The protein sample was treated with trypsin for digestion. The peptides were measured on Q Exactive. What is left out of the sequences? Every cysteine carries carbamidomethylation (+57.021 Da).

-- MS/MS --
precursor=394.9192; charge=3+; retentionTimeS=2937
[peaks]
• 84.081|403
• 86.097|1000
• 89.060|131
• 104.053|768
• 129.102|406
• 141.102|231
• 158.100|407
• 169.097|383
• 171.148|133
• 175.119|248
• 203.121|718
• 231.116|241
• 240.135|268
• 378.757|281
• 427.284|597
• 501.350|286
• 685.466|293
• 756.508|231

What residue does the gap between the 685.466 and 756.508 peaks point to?
Difference 71.042, in line with alanine (A) (residue mass 71.037).

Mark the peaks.
mz,ion
84.081,immonium K-NH3
86.097,immonium L/I
104.053,immonium M
141.102,int. PA-CO
169.097,int. PA
175.119,y_1
203.121,a_2
231.116,b_2
240.135,int. PAA
378.757,y_7^2
427.284,y_8^2
501.350,y_4
685.466,y_6
756.508,y_7

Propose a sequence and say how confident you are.
MVVPAALKVVR
How sure: 99%

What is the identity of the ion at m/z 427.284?
m/z 427.284, ion y_8^2, the last 8 residues (PAALKVVR), charge 2+.

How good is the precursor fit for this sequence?
Against the calculated m/z of 394.9179, the error is +3.3 ppm.

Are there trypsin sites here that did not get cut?
1 found, after K8.